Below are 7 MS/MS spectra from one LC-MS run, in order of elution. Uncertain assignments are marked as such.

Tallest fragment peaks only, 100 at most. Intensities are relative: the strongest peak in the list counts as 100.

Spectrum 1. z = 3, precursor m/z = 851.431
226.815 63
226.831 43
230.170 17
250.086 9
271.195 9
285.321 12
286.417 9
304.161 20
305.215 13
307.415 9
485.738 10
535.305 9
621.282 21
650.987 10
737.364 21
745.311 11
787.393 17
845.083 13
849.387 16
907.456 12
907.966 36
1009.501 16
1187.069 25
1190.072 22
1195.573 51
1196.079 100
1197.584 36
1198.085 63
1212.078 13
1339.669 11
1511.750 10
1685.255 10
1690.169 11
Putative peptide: (tmtpro)-TESDFQK(tmtpro)QEVESTEER at M+2 0.75; else another sequence or form 0.25
Assignments:
m/z 304.161: y2
m/z 305.215: intact tag
m/z 535.305: b2
m/z 621.282: y5
m/z 737.364: b4
m/z 845.083: precursor-NH3+++
m/z 849.387: y7
m/z 907.456: y12++
m/z 907.966: y12++ isotope

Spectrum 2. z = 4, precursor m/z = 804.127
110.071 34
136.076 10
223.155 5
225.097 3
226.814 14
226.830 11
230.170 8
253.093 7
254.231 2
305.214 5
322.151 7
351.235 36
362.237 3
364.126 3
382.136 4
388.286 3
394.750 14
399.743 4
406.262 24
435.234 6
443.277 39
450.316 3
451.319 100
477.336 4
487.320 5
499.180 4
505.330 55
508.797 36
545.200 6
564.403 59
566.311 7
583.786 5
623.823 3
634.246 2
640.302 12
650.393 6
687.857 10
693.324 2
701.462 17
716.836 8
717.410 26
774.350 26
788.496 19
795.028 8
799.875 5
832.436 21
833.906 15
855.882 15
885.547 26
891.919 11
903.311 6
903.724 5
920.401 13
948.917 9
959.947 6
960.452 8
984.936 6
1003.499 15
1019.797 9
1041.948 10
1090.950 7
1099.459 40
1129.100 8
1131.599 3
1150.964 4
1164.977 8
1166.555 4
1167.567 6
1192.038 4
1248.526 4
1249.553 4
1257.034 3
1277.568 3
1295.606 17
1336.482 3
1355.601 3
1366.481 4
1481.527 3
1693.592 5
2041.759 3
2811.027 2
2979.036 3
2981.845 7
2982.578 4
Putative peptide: (tmtpro)-TVPDN(deam)GNYEHDYEGADDMPSHIK(tmtpro) 0.98
Modified residues: a TMTpro tag on the N-terminus, deamidation on N5 and a TMTpro tag on K23; Elemental formula: C126[13C]14H207N31[15N]4O49S; Explained intensity: 81%
Assignments:
m/z 110.071: Imm-H
m/z 136.076: Imm-Y
m/z 225.097: internal SH
m/z 253.093: internal HD
m/z 305.214: intact tag
m/z 322.151: internal PSH
m/z 351.235: y3++
m/z 364.126: internal EHD-H2O
m/z 382.136: internal EHD
m/z 394.750: y4++
m/z 406.262: b1
m/z 435.234: internal PSHI
m/z 443.277: y5++
m/z 451.319: y1
m/z 477.336: a2
m/z 487.320: b2-H2O
m/z 499.180: internal PDN(deam)GN
m/z 505.330: b2
m/z 508.797: y6++
m/z 545.200: internal YEHD
m/z 564.403: y2
m/z 566.311: y7++
m/z 623.823: y8++
m/z 640.302: y14+++
m/z 687.857: y10++
m/z 701.462: y3
m/z 716.836: b10++
m/z 717.410: b4
m/z 774.350: b11++
m/z 788.496: y4
m/z 799.875: precursor-NH3++++
m/z 832.436: b5
m/z 833.906: y12++
m/z 855.882: b12++
m/z 885.547: y5
m/z 903.724: y21+++
m/z 920.401: b13++
m/z 948.917: b14++
m/z 959.947: y14++
m/z 960.452: y14++ isotope
m/z 1003.499: b7
m/z 1041.948: b16++
m/z 1090.950: b17-NH3++
m/z 1099.459: b17++
m/z 1164.977: b18++
m/z 1166.555: b8
m/z 1295.606: b9

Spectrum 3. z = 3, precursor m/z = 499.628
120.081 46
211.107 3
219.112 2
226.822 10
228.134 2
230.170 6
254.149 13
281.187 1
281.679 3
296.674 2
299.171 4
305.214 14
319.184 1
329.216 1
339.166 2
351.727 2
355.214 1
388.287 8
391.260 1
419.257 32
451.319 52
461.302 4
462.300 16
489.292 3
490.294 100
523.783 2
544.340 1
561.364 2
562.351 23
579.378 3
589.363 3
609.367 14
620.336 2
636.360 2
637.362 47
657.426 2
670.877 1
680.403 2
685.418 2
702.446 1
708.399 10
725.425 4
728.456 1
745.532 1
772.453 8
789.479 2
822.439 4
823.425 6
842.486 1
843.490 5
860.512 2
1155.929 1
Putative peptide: (tmtpro)-NAFANLQ(-nh3)K(tmtpro) 0.70; else another sequence or form 0.30
Assignments:
m/z 120.081: Imm-F
m/z 219.112: internal AF
m/z 228.134: internal NL
m/z 281.679: y2++
m/z 299.171: internal ANL
m/z 305.214: intact tag
m/z 339.166: internal NLQ(-nh3)
m/z 391.260: a1
m/z 419.257: b1
m/z 451.319: y1
m/z 462.300: a2
m/z 490.294: b2
m/z 544.340: y2-H2O
m/z 562.351: y2
m/z 609.367: a3
m/z 620.336: b3-NH3
m/z 637.362: b3
m/z 657.426: y3-H2O
m/z 680.403: a4
m/z 708.399: b4
m/z 772.453: y4-NH3
m/z 789.479: y4
m/z 822.439: b5
m/z 843.490: y5-NH3
m/z 860.512: y5

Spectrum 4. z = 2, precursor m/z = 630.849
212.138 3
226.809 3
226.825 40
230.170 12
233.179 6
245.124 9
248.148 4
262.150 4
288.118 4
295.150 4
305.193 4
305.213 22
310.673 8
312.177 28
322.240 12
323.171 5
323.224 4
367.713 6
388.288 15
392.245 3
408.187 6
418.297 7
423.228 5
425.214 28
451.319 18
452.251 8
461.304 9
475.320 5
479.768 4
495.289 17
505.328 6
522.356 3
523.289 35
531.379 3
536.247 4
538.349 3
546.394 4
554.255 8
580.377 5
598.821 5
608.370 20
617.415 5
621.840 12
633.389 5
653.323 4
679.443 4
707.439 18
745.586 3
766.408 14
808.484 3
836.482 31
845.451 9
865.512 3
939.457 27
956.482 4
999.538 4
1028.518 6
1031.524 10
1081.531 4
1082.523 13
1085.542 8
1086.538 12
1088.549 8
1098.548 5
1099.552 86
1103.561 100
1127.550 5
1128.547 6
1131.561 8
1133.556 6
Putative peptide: (tmtpro)-W(kyn)LVEYSR 0.90
Modified residues: a TMTpro tag on the N-terminus and oxidation to kynurenine on W1; Elemental formula: C52[13C]7H90N12[15N]2O16; Explained intensity: 26%; Protein: Small ribosomal subunit protein uS7 (rpsG, Q6MJ12); Protein positions: 104-110
Assignments:
m/z 245.124: y2-NH3
m/z 262.150: y2
m/z 305.213: intact tag
m/z 408.187: y3-NH3
m/z 425.214: y3
m/z 495.289: b1
m/z 536.247: y4-H2O
m/z 554.255: y4
m/z 580.377: a2
m/z 608.370: b2
m/z 621.840: precursor-H2O++
m/z 653.323: y5
m/z 679.443: a3
m/z 707.439: b3
m/z 766.408: y6
m/z 808.484: a4
m/z 836.482: b4
m/z 999.538: b5

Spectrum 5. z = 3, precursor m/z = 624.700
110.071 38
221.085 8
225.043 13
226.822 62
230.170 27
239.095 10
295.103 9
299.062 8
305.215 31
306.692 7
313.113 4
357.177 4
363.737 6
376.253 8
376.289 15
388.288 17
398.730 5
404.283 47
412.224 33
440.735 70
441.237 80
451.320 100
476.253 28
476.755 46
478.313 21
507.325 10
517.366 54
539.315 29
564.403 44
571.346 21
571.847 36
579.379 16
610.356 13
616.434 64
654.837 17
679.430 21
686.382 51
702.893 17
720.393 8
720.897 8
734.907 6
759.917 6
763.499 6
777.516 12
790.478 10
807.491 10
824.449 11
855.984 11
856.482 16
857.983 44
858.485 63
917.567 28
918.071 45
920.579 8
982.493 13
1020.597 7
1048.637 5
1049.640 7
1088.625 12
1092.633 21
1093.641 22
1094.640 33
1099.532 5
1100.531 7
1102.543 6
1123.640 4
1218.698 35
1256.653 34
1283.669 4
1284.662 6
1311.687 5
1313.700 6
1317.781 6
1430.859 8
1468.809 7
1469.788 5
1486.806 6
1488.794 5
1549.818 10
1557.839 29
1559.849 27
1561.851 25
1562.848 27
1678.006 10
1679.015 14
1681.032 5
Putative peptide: (tmtpro)-YAFHGALQDLK(tmtpro) at M+1 0.90
Modified residues: a TMTpro tag on the N-terminus and a TMTpro tag on K11; Elemental formula: C75[13C]14H137N17[15N]4O22; Explained intensity: 34%
Assignments:
m/z 110.071: Imm-H
m/z 305.215: intact tag
m/z 357.177: internal LQD
m/z 412.224: b4++
m/z 440.735: b5++
m/z 441.237: b5++ isotope
m/z 451.320: y1
m/z 476.253: b6++
m/z 476.755: b6++ isotope
m/z 539.315: b2
m/z 564.403: y2
m/z 679.430: y3
m/z 686.382: b3
m/z 807.491: y4
m/z 920.579: y5
m/z 1048.637: y7
m/z 1049.640: y7 isotope

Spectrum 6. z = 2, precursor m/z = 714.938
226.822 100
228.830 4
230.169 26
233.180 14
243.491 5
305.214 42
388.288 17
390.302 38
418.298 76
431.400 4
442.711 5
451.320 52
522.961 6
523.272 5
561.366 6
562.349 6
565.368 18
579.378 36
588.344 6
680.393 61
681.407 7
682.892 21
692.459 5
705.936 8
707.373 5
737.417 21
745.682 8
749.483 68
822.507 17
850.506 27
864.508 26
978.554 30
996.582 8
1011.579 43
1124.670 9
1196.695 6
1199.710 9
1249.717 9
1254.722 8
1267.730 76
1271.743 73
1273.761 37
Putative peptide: (tmtpro)-IFN(deam)GIQK(tmtpro) 0.99
Modified residues: a TMTpro tag on the N-terminus, deamidation on N3 and a TMTpro tag on K7; Elemental formula: C54[13C]14H111N11[15N]4O17; Explained intensity: 55%; Protein: Trigger factor (tig, Q6MH01); Protein positions: 31-37
Assignments:
m/z 305.214: intact tag
m/z 390.302: a1
m/z 418.298: b1
m/z 451.320: y1
m/z 561.366: y2-H2O
m/z 562.349: y2-NH3
m/z 565.368: b2
m/z 579.378: y2
m/z 680.393: b3
m/z 692.459: y3
m/z 705.936: precursor-H2O++
m/z 737.417: b4
m/z 749.483: y4
m/z 822.507: a5
m/z 850.506: b5
m/z 864.508: y5
m/z 978.554: b6
m/z 1011.579: y6

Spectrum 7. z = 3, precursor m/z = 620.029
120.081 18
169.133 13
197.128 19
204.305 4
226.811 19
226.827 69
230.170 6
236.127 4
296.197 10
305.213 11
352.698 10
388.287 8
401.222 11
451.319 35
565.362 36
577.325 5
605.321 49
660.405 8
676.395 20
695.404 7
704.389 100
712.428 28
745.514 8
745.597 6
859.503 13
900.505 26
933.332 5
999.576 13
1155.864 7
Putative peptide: (tmtpro)-GQN(deam)VPVVFFNK(tmtpro) 0.65; else (tmtpro)-GQ(deam)NVPVVFFNK(tmtpro) 0.30
Too few site-determining ions to place the modification firmly.
Assignments, taking the likeliest candidate:
m/z 120.081: Imm-F
m/z 169.133: internal VP-CO
m/z 197.128: internal VP
m/z 296.197: internal VPV
m/z 305.213: intact tag
m/z 451.319: y1
m/z 565.362: y2
m/z 577.325: a3
m/z 605.321: b3
m/z 676.395: a4
m/z 695.404: y3-NH3
m/z 704.389: b4
m/z 712.428: y3
m/z 859.503: y4
m/z 900.505: b6
m/z 999.576: b7

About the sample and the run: The peptides result from digestion with trypsin. Spectrometer: Orbitrap Fusion Lumos.